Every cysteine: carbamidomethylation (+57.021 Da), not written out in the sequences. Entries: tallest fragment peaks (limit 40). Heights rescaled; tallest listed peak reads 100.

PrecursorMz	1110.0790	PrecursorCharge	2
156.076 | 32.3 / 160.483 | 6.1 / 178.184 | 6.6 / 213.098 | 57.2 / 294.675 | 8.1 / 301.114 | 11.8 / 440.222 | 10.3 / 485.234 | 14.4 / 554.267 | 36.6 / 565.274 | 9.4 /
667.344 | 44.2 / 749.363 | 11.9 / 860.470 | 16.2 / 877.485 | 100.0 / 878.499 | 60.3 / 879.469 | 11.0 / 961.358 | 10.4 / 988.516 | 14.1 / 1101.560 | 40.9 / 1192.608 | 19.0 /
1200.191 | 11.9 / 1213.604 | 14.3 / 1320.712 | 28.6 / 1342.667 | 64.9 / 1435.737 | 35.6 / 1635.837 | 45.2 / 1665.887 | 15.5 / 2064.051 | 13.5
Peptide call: AIGNEVTVDKWEPLLNNLGH [confident]
Matched intensity: 82%
Backbone bonds with an ion: 12 of 19
Species: Homo sapiens
Order not shown by the fragments: A1-E5, T7-V8, P13-L14, N17-L18
Fragment annotation: {"156.08": "y_1+", "213.10": "y_2+", "301.11": "int GNE", "440.22": "y_4+", "485.23": "b_5+", "554.27": "y_5+", "667.34": "y_6+", "860.47": "y_8-NH3+", "877.49": "y_8+", "988.52": "y_9-H2O+", "1101.56": "precursor-NH3++", "1192.61": "y_10+", "1213.60": "b_11+", "1320.71": "y_11+", "1342.67": "b_12+", "1435.74": "y_12+", "1635.84": "y_14+", "1665.89": "b_15+", "2064.05": "b_19+"}

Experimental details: Sampled organism(s): Homo sapiens. Experimental condition: strain: K562; treatment: none (nuclear proteome); extract: nuclear extract, FASP digest; method: label-free, SAX fractionation; fraction: SAX pH 4. Fragmentation used: HCD.